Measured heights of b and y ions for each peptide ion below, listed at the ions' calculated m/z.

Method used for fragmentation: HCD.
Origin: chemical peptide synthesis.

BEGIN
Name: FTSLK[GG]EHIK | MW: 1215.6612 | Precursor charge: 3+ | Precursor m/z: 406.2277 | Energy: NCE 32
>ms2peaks
147.113 = 60.4 = y_1
249.123 = 17.6 = b_2
260.197 = 37.4 = y_2
384.722 = 13.2 = y_5(2+)
397.256 = 38.5 = y_3
441.264 = 30.8 = y_6(2+)
484.780 = 30.8 = y_7(2+)
526.298 = 69.2 = y_4
535.304 = 17.6 = y_8(2+)
768.436 = 100.0 = y_5
881.520 = 36.3 = y_6
968.552 = 11.0 = y_7
END

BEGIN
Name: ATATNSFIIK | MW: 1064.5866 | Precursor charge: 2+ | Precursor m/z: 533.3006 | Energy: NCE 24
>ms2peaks
147.113 = 16.0 = y_1
173.092 = 62.0 = b_2
244.129 = 2.0 = b_3
260.197 = 13.0 = y_2
345.177 = 7.0 = b_4
373.281 = 5.0 = y_3
411.740 = 4.0 = y_7(2+)
447.258 = 23.0 = y_8(2+)
459.220 = 2.0 = b_5
497.782 = 19.0 = y_9(2+)
520.349 = 5.0 = y_4
607.381 = 11.0 = y_5
721.424 = 34.0 = y_6
806.404 = 3.0 = b_8
822.472 = 56.0 = y_7
893.509 = 100.0 = y_8
919.488 = 2.0 = b_9
994.557 = 3.0 = y_9
END

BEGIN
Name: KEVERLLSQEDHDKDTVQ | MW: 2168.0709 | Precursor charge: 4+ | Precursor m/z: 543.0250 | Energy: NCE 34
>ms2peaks
147.076 = 100.0 = y_1
246.145 = 6.0 = y_2
258.145 = 2.0 = b_2
321.682 = 2.0 = b_5(2+)
357.213 = 1.0 = b_3
421.704 = 3.0 = y_7(2+)
434.766 = 3.0 = b_7(2+)
478.282 = 2.0 = b_8(2+)
479.217 = 2.0 = y_8(2+)
486.256 = 2.0 = b_4
527.262 = 2.0 = b_13(3+)
542.311 = 3.0 = b_9(2+)
569.960 = 2.0 = b_14(3+)
590.314 = 3.0 = y_5
606.833 = 2.0 = b_10(2+)
608.302 = 7.0 = b_15(3+)
637.985 = 3.0 = y_16(3+)
641.985 = 10.0 = b_16(3+)
664.346 = 6.0 = b_11(2+)
675.008 = 5.0 = b_17(3+)
680.999 = 4.0 = y_17(3+)
705.341 = 3.0 = y_6
732.876 = 2.0 = b_12(2+)
790.389 = 6.0 = b_13(2+)
854.437 = 2.0 = b_14(2+)
911.950 = 3.0 = b_15(2+)
962.474 = 2.0 = b_16(2+)
END

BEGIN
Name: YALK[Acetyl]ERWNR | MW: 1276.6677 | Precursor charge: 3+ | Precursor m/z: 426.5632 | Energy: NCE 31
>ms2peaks
175.119 = 7.0 = y_1
235.108 = 5.0 = b_2
289.162 = 1.0 = y_2
316.175 = 6.0 = y_4(2+)
380.696 = 4.0 = y_5(2+)
465.749 = 16.0 = y_6(2+)
475.241 = 3.0 = y_3
522.291 = 71.0 = y_7(2+)
557.809 = 100.0 = y_8(2+)
END

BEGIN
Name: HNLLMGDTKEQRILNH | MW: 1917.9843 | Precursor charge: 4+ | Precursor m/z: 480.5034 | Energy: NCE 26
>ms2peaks
156.077 = 100.0 = y_1
252.109 = 15.8 = b_2
365.193 = 31.6 = b_3
380.216 = 73.7 = y_9(3+)
390.727 = 21.1 = y_6(2+)
418.558 = 5.3 = y_10(3+)
437.565 = 15.8 = y_11(3+)
455.249 = 21.1 = y_7(2+)
475.242 = 5.3 = b_12(3+)
478.277 = 57.9 = b_4
556.635 = 5.3 = y_14(3+)
569.820 = 21.1 = y_9(2+)
570.279 = 10.5 = b_10(2+)
588.646 = 15.8 = b_15(3+)
594.649 = 15.8 = y_15(3+)
627.333 = 10.5 = y_10(2+)
655.844 = 57.9 = y_11(2+)
721.364 = 31.6 = y_12(2+)
777.906 = 10.5 = y_13(2+)
781.366 = 21.1 = b_7
END